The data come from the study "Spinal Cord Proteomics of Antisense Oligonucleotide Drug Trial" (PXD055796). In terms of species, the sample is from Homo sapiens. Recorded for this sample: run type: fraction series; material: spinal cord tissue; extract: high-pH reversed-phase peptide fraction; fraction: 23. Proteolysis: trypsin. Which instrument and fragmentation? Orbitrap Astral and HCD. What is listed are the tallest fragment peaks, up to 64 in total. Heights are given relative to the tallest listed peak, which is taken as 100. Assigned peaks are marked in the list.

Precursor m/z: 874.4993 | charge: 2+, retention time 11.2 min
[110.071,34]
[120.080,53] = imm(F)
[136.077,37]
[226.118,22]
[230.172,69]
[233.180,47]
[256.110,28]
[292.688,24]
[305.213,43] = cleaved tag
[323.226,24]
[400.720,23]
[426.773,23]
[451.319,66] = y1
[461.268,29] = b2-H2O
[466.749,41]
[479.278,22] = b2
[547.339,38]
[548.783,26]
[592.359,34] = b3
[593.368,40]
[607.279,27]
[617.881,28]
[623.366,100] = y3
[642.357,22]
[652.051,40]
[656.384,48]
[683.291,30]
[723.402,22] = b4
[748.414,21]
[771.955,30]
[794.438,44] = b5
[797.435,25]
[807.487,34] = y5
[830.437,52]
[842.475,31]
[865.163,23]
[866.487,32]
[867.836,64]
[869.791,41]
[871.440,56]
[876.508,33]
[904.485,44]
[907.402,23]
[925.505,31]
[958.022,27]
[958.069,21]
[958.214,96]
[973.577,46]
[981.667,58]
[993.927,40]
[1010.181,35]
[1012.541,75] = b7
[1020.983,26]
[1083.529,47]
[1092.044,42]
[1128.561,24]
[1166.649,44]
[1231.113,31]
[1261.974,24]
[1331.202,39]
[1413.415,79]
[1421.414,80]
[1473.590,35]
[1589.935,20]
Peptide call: [+304.2071]-SSIMAFAIGN[+0.9840]K[+304.2071]
Reliability: almost certain, 98%
Modifications: a TMTpro tag on the N-terminus, deamidation on N10 and a TMTpro tag on K11; Molecular formula: C66[13C]14H132N14[15N]4O22S; Monoisotopic mass: 1746.9835 Da; Precursor error: +0.3 ppm; Intensity explained: 21%; Backbone bonds with an ion: 8 of 10; Protein's organism: Homo sapiens; Order not shown by the fragments: S1-S2, G9-N10